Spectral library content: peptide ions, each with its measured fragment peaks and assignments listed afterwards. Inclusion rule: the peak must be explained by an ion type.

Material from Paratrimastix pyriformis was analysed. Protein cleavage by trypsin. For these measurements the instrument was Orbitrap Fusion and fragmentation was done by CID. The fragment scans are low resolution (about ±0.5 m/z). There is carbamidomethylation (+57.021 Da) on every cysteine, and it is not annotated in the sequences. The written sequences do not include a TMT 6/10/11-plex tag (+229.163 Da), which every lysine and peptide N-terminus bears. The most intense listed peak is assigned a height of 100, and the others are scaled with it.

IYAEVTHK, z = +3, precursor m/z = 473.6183
257.28  66 (y2 2+)
307.75  33 (y3 2+)
357.45  21 (y4 2+)
376.30  78 (y1)
377.29  7 (y1 M+1)
453.82  23 (b6 2+)
467.64  100 (precursor-H2O 3+)
506.34  4 (b2)
513.32  65 (y2)
514.31  12 (y2 M+1)
522.41  31 (b7 2+)
577.28  10 (b3)
578.37  3 (b3 M+1)
614.34  24 (y3)
615.44  5 (y3 M+1)
706.40  62 (b4)
707.59  11 (b4 M+1)
805.46  32 (b5)
906.46  21 (b6)
907.61  6 (b6 M+1)
Certainty: 99%

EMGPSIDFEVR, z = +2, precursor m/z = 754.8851
257.22  5 (y2-NH3)
274.26  44 (y2)
331.27  11 (a1)
359.37  31 (b1)
360.32  7 (b1 M+1)
403.25  2 (y3)
462.24  5 (a2)
490.26  20 (b2)
491.24  7 (b2 M+1)
533.24  4 (y4-NH3)
534.34  2 (y4-NH3 M+1)
547.34  19 (b3)
548.30  9 (b3 M+1)
550.26  100 (y4)
648.26  3 (y5-NH3)
731.37  9 (b5)
826.48  3 (b6-H2O)
844.41  11 (b6)
959.50  79 (b7)
962.38  11 (y8)
1019.58  12 (y9)
1106.61  5 (b8)
1150.61  11 (y10)
1235.73  25 (b9)
1334.73  4 (b10)
Certainty: 99%

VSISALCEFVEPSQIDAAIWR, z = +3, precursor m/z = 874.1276
361.36  17 (y2)
487.20  7 (y8 2+)
529.50  13 (b3)
545.44  60 (y4)
578.90  46 (y10 2+)
616.57  16 (b4 or y5)
619.11  78 (b9 2+)
643.48  20 (y11 2+)
668.51  100 (b10 2+)
731.49  35 (y6)
733.27  22 (b11 2+)
782.52  12 (b6-H2O)
800.44  25 (b6)
844.56  15 (y7)
936.64  9 (b15-H2O 2+)
945.62  34 (b15 2+)
960.54  11 (b7)
1074.41  15 (b18 2+)
1089.68  22 (b8)
1130.80  48 (b19 2+)
1156.63  75 (y10)
1157.68  64 (y10 M+1)
1224.08  26 (b20 2+)
1236.82  10 (b9)
1285.80  39 (y11)
1286.73  27 (y11 M+1)
1335.89  25 (b10)
1336.76  21 (b10 M+1)
1464.95  39 (b11)
1465.84  22 (b11 M+1)
Certainty: 99%

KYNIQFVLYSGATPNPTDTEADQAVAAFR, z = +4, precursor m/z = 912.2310
322.25  15 (y2)
393.30  24 (y3)
394.38  6 (y3 M+1)
464.31  52 (y4)
465.39  14 (y4 M+1)
563.26  14 (y5)
564.20  6 (y5 M+1)
627.15  12 (b6 2+)
634.34  15 (y6)
676.50  44 (b7 2+)
733.25  61 (b8 2+)
746.70  49 (y14 2+)
814.73  46 (b9 2+)
843.37  35 (y16-H2O 2+ or y16-NH3 2+)
851.76  57 (y16 2+)
877.70  43 (y8)
886.61  12 (b11 2+)
922.51  100 (b12 2+)
948.55  35 (y9)
949.49  22 (y9 M+1)
1078.29  71 (b15 2+)
1178.60  13 (y11)
1293.82  8 (y12)
1491.89  10 (y14)
1492.90  7 (y14 M+1)
1702.79  10 (y16)
1703.83  6 (y16 M+1)
Certainty: 99%

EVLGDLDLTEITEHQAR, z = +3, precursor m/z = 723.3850
229.16  6 (y2-NH3)
246.24  5 (y2)
256.30  5 (y4 2+)
359.21  5 (b1)
371.42  10 (y6 2+)
374.29  17 (y3)
375.31  4 (y3 M+1)
427.88  18 (y7 2+)
458.26  11 (b2)
492.27  8 (y8 2+)
511.26  52 (y4)
512.38  18 (y4 M+1)
542.95  46 (y9 2+ or b8 2+)
571.28  34 (b3 or y15 3+)
584.58  85 (b9-H2O 2+)
590.37  10 (y10-H2O 2+)
593.54  38 (b9 2+)
599.25  18 (y10 2+)
622.21  4 (y5-H2O)
628.29  8 (b4)
640.32  36 (y5)
641.47  15 (y5 M+1)
649.04  36 (b10-H2O 2+)
656.95  7 (y11 2+)
713.61  19 (y12 2+)
741.34  100 (y6)
742.33  40 (y6 M+1)
743.38  66 (b5)
744.56  26 (b5 M+1)
756.09  9 (b12-H2O 2+)
765.09  12 (b12 2+)
854.45  52 (y7)
855.46  26 (y7 M+1)
856.44  28 (b6)
857.64  17 (b6 M+1)
898.28  15 (b14 2+)
965.49  4 (y8-H2O)
971.56  88 (b7)
972.73  68 (b7 M+1)
983.46  33 (y8)
997.98  19 (b16 2+)
1084.59  48 (b8 or y9)
1185.75  8 (b9)
1186.82  6 (b9 M+1)
Certainty: 99%